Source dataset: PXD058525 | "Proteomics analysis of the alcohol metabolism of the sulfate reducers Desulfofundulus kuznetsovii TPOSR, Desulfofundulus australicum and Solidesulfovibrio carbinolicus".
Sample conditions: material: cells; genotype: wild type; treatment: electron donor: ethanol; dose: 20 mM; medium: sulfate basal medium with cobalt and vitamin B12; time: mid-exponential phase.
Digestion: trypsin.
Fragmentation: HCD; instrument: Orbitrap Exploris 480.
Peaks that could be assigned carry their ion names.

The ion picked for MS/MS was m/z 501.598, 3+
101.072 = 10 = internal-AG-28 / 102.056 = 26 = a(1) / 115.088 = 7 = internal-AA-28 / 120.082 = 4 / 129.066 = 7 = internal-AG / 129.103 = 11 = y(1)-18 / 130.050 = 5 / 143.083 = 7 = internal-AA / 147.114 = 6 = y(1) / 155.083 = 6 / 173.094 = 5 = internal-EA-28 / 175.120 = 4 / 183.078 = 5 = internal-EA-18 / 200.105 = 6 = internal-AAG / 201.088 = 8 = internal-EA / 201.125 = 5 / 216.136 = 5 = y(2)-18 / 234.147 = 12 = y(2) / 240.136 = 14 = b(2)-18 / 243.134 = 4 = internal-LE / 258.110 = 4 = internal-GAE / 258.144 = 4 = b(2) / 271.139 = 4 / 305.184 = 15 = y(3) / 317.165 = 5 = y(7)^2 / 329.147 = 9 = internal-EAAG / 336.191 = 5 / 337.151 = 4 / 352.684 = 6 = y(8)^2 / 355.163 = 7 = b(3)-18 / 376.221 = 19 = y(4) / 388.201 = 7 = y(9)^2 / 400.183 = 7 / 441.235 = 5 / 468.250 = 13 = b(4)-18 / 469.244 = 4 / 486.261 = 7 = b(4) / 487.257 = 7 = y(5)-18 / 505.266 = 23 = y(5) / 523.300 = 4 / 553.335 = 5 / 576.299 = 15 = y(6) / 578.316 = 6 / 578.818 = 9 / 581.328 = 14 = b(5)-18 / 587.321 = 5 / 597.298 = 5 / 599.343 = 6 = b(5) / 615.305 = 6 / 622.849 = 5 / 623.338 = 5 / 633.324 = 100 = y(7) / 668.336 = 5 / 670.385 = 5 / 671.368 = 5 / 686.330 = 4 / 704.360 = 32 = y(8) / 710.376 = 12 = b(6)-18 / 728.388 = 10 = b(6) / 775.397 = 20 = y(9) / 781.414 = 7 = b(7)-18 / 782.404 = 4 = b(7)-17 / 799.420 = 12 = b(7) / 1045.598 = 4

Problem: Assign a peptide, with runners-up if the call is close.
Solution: EKDLLEAAGAEAASK (secure)

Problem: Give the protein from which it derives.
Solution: ATP synthase subunit b (atpF, A0A4P6HQP9, Solidesulfovibrio carbinolicus), residues 88 to 102.

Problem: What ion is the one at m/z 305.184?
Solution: m/z 305.184 is assigned as y(3), that is, the last 3 residues (ASK), charge 1+.

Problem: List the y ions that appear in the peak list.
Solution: y1, y2, y3, y4, y5, y6, y7, y8 and y9.